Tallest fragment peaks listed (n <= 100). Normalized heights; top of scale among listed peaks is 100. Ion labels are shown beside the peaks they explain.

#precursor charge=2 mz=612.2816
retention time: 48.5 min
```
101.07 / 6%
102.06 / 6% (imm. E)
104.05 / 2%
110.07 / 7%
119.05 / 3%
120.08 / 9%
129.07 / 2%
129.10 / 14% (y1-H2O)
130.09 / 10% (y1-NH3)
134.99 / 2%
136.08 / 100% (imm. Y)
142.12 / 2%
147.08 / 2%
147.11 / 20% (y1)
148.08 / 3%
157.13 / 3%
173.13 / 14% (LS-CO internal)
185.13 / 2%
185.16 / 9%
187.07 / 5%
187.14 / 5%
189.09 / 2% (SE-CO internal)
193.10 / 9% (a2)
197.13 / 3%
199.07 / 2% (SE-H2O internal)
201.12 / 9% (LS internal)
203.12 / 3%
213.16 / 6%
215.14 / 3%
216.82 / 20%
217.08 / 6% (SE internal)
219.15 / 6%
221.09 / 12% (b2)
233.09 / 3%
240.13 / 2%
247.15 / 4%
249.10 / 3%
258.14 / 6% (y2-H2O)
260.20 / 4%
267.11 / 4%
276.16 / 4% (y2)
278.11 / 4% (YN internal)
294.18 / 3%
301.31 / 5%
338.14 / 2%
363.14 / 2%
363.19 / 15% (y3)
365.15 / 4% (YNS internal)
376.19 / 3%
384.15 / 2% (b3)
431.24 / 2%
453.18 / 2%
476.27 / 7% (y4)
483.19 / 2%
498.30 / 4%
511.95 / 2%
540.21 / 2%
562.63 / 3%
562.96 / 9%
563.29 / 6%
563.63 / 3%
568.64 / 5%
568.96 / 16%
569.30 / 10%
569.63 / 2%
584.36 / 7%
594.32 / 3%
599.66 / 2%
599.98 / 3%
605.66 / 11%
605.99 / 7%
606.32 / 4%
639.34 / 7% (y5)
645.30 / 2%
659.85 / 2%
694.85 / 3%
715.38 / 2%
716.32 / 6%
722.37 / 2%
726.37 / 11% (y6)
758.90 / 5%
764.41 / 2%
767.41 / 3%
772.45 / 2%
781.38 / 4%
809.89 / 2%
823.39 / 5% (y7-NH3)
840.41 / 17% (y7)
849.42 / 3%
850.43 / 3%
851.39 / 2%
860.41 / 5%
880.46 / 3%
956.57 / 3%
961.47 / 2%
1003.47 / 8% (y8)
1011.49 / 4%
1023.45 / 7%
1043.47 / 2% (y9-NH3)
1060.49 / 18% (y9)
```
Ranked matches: {"YGYNSYLSEK": "99%"}
Calculated monoisotopic mass: 1222.5506 Da; Error: -1.6 ppm; Cleavages seen: 9 of 9; Taxon: Mus musculus; Precursor neutral mass: 1222.549 Da; Order not shown by the fragments: none

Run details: The specimen is from Mus musculus. Digestion of the proteins employed trypsin. Mass spectrometer: Q Exactive HF. Fragmentation method: HCD.